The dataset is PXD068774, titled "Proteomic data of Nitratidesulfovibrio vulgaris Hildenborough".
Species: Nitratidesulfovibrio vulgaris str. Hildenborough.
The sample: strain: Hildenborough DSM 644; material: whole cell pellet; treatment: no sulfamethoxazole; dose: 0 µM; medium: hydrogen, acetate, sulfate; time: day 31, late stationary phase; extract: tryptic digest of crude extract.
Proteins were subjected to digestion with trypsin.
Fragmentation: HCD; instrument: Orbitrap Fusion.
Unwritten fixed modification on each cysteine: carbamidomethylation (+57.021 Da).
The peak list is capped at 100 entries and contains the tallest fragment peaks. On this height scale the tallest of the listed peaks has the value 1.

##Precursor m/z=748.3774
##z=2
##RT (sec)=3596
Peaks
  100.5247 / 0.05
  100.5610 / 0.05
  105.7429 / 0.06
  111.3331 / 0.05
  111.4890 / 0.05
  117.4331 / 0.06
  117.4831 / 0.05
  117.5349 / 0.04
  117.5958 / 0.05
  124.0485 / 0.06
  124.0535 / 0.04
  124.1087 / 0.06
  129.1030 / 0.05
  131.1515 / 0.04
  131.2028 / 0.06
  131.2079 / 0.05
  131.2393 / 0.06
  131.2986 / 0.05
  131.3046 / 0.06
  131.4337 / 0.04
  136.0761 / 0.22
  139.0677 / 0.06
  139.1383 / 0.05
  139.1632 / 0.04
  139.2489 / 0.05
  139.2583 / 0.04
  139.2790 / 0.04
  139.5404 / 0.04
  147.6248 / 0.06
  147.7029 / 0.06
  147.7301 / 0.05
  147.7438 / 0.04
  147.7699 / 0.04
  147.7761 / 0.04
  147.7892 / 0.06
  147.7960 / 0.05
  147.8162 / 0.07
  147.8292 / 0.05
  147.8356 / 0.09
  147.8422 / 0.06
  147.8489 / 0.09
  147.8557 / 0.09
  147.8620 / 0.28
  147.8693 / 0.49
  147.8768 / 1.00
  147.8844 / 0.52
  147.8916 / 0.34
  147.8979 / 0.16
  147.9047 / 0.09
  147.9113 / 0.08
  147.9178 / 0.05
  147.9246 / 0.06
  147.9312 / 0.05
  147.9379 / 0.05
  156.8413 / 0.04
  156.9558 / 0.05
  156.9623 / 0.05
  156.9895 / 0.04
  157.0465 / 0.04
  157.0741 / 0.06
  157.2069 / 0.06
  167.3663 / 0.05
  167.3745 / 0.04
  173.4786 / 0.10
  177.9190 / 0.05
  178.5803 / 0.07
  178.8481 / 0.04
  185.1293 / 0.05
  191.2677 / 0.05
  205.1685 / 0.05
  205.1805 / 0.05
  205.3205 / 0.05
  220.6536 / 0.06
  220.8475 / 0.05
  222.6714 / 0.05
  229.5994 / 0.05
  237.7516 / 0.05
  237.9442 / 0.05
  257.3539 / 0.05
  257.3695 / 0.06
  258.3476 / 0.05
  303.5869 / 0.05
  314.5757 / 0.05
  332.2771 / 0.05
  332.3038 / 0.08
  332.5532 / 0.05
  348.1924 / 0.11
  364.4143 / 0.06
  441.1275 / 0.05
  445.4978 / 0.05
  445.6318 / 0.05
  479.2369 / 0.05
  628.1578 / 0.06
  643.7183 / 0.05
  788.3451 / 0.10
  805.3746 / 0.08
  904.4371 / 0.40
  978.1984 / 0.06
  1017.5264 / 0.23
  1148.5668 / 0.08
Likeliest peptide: LAYMLVQDGEGATK (0.90)
Modifications: none; Monoisotopic mass: 1494.7388 Da; Precursor mass error: +0.9 ppm; Matched intensity: 16%; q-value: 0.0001; Protein match: Arginine biosynthesis bifunctional protein ArgJ (argJ, P62060); Protein positions: 256-269; Measured neutral mass: 1494.740 Da; Residues the ladder does not order: L1-A2, Q7-K14
Ions assigned: 129.1030 -> y1-H2O, 136.0761 -> Y immonium, 185.1293 -> b2, 348.1924 -> b3, 479.2369 -> b4, 788.3451 -> y8-NH3, 805.3746 -> y8, 904.4371 -> y9, 1017.5264 -> y10, 1148.5668 -> y11